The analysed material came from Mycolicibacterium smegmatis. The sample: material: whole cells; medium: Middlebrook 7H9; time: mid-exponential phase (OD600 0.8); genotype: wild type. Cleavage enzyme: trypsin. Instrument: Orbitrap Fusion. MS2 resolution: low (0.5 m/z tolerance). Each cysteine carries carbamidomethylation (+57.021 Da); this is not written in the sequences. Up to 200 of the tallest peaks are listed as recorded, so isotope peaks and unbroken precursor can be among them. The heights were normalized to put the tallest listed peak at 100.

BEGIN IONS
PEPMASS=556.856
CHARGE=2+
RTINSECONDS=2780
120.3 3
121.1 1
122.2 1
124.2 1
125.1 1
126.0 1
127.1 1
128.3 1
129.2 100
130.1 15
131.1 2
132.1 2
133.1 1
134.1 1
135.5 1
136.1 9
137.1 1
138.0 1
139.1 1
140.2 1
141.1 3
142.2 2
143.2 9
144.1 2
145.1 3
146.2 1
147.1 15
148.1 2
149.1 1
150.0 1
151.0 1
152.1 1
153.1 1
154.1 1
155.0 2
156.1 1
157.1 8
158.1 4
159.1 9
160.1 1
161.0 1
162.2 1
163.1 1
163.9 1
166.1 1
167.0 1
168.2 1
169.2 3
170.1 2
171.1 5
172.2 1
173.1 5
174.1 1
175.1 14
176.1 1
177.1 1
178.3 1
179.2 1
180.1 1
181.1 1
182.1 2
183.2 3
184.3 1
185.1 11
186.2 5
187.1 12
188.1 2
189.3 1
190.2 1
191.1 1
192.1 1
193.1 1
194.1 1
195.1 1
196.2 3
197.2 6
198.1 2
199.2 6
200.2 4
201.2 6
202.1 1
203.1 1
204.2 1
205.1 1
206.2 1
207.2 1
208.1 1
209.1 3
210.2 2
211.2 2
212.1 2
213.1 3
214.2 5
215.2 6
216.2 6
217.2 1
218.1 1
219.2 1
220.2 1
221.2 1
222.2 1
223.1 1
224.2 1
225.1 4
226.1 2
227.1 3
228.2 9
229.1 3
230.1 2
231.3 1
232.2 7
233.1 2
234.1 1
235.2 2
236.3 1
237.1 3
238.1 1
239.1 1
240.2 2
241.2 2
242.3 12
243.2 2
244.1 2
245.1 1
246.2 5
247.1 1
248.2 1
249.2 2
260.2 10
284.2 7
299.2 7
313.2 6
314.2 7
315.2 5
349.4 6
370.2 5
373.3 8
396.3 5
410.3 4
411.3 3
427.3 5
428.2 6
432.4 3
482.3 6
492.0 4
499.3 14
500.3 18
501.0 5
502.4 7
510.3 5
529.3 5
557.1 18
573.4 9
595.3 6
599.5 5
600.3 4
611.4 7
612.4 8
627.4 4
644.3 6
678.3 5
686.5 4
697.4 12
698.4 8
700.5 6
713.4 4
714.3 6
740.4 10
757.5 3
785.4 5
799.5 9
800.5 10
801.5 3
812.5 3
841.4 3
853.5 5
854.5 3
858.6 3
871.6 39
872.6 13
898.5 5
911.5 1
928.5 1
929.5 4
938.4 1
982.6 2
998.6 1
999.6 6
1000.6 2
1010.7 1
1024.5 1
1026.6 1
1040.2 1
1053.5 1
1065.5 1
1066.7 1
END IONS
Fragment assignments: 147.1: y1, 260.2: y2, 373.3: y3, 502.4: y4, 573.4: y5, 686.5: y6, 800.5: y7, 871.6: y8, 999.6: y9, 500.3: y9^2+, 242.3: b2, 313.2: b3, 427.3: b4, 611.4: b6, 740.4: b7, 129.2: y1-18, 225.1: b2-17, 410.3: b4-17, 214.2: a2, 801.5: y7 13C, 872.6: y8 13C, 1000.6: y9 13C
Top candidate: LKANIAEILK
ID confidence: secure
Calculated mass: 1111.6965 Da
Share of listed intensity explained: 36%
Backbone bonds with an ion: 9 of 9
From protein: Small ribosomal subunit protein uS8 (rpsH, A0QSG3)
Protein's organism: Mycolicibacterium smegmatis
Order not fixed by the main ion series: none